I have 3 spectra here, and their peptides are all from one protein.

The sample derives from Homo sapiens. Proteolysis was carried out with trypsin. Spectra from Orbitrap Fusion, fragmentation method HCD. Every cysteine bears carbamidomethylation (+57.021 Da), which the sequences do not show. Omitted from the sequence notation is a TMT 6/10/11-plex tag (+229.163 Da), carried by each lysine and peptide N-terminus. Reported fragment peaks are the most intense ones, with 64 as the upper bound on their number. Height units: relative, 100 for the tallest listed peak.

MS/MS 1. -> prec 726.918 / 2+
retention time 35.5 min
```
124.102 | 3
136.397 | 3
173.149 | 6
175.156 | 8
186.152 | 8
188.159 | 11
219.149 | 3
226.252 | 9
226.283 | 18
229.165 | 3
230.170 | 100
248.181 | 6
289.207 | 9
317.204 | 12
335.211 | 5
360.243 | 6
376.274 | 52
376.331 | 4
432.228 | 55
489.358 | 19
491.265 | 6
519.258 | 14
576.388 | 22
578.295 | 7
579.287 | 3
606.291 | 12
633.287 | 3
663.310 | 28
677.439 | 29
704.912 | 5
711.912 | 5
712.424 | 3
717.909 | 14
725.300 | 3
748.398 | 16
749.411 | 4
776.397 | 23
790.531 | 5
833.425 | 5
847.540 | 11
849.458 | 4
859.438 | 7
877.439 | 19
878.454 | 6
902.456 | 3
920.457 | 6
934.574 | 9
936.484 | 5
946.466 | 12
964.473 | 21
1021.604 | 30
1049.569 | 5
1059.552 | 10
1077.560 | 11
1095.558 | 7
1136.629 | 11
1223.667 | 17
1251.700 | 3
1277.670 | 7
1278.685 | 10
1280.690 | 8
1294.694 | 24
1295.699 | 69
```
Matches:
1) SDSSGLTSLK: 99%
Ions assigned: 230.17 tag ion, 289.21 a1, 317.20 b1, 376.27 y1, 432.23 b2, 489.36 y2, 491.27 a3, 519.26 b3, 576.39 y3, 578.30 a4, 606.29 b4, 663.31 b5, 677.44 y4, 717.91 parent-H2O++, 748.40 a6, 776.40 b6, 847.54 y6, 859.44 b7-H2O, 877.44 b7, 934.57 y7, 936.48 a8, 946.47 b8-H2O, 964.47 b8, 1021.60 y8, 1049.57 a9, 1059.55 b9-H2O, 1077.56 b9, 1136.63 y9

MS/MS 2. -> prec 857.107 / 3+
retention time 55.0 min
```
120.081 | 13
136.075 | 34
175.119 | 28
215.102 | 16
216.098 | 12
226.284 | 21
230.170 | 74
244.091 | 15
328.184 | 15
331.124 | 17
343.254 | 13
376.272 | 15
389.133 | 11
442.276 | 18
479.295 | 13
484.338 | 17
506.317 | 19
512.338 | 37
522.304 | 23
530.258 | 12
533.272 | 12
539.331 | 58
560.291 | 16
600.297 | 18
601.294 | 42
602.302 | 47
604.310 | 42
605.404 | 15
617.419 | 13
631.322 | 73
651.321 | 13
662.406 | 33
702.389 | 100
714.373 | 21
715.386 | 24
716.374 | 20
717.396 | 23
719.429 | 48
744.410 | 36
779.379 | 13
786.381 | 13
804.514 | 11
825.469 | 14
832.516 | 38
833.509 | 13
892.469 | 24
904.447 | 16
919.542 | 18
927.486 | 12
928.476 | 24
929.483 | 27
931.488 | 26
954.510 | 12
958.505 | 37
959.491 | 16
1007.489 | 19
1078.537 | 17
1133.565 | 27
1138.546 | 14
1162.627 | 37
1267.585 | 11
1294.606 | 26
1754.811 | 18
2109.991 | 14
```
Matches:
1) LYVGGLSQDISEADLQNQFSR: 99%
Ions assigned: 120.08 imm(F), 136.08 imm(Y), 175.12 y1, 230.17 tag ion, 331.12 internal SQD, 343.25 b1, 506.32 b2, 651.32 y5, 662.41 b4, 719.43 b5, 779.38 y6, 804.51 a6, 832.52 b6, 892.47 y7, 919.54 b7, 1007.49 y8, 1078.54 y9, 1162.63 b9, 1294.61 y11

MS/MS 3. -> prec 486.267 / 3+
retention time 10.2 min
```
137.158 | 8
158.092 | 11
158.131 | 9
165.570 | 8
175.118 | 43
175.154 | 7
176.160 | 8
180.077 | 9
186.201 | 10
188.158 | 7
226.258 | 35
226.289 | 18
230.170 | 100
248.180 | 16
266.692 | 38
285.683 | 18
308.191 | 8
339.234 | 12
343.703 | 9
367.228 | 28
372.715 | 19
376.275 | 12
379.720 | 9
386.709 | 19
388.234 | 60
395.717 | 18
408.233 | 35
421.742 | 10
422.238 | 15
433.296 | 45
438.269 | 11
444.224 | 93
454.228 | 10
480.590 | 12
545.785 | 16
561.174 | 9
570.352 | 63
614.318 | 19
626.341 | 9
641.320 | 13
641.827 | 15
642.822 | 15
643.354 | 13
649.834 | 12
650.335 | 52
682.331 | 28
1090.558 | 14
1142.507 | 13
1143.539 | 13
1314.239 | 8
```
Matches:
1) HAEDNEKR: 90%
Ions assigned: 158.09 y1-NH3, 175.12 y1, 230.17 tag ion, 266.69 y2++, 339.23 a1, 367.23 b1, 379.72 y4-NH3++, 388.23 y4++, 438.27 b2, 480.59 parent-NH3+++, 545.79 y7++, 682.33 b4, 1090.56 y7

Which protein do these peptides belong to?
Nucleolar protein 8 (NOL8, Q76FK4).

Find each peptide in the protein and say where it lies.
LYVGGLSQDISEADLQNQFSR (10-30), SDSSGLTSLK (712-721), HAEDNEKR (754-761).

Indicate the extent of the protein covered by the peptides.
The coverage comes to 39 of 1167 residues, or 3%.